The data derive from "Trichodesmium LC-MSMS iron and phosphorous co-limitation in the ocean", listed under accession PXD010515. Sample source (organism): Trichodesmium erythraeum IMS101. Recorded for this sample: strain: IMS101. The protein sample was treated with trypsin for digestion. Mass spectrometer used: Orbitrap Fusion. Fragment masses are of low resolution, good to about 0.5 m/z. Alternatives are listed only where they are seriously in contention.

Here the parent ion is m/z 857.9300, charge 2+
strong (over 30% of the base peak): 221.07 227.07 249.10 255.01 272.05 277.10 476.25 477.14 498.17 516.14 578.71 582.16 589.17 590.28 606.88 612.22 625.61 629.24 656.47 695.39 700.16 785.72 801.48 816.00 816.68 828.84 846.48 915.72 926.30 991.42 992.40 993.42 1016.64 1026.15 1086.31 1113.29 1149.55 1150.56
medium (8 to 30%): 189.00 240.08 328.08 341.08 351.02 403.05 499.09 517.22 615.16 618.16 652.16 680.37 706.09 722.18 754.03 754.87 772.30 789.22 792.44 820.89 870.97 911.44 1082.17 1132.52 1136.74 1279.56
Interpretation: TSTFEGTPGFTILSEK, 90%
Modifications: none
Formula: C77H119N17O27
Calculated monoisotopic mass: 1713.8461 Da
Cleavages seen: 5 of 15
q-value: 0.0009
Organism: Trichodesmium erythraeum
Observed mass: 1713.845 Da
Order not shown by the fragments: T1-S2, T3-E5, G6-T7, P8-T11, L13-K16
Peak labels:
mz,ion
476.25,y4
589.17,y5
991.42,y9
1149.55,y11
189.00,b2
1132.52,y11-NH3
754.87,y14-H2O^2+
272.05,b3-H2O
706.09,b7-H2O
1150.56,y11 isotope